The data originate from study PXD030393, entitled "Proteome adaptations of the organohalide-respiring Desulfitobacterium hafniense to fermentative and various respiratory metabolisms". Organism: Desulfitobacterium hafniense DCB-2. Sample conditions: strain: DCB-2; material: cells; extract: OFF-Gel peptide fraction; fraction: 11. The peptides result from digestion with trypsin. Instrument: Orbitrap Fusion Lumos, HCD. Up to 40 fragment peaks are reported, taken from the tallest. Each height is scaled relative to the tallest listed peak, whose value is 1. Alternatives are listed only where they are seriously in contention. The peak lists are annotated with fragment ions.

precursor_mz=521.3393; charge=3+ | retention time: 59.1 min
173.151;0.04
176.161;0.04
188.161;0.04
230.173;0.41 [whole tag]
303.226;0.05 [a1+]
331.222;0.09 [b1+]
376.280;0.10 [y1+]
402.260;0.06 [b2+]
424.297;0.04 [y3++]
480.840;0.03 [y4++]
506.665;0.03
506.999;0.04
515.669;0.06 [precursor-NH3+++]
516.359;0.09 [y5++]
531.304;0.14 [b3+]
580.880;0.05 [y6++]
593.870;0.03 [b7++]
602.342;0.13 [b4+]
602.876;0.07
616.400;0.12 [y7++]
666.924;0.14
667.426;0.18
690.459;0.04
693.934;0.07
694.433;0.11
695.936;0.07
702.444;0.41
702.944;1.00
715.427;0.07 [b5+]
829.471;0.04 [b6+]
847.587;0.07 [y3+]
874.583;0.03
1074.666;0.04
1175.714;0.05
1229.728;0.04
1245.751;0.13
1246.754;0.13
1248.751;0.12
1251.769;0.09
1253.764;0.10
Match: (tmt)-TAEAINK(tmt)K(tmt)
Match confidence: 0.99
Runners-up: n/a
PTMs: a TMT 6/10/11-plex tag on the N-terminus, a TMT 6/10/11-plex tag on K7 and a TMT 6/10/11-plex tag on K8
Formula: C61[13C]12H127N14[15N]3O19
Calculated monoisotopic mass: 1560.9808 Da
Matched intensity: 34%
Cleavages seen: 7 of 7
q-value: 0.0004
Species: Desulfitobacterium hafniense
Precursor neutral mass: 1560.996 Da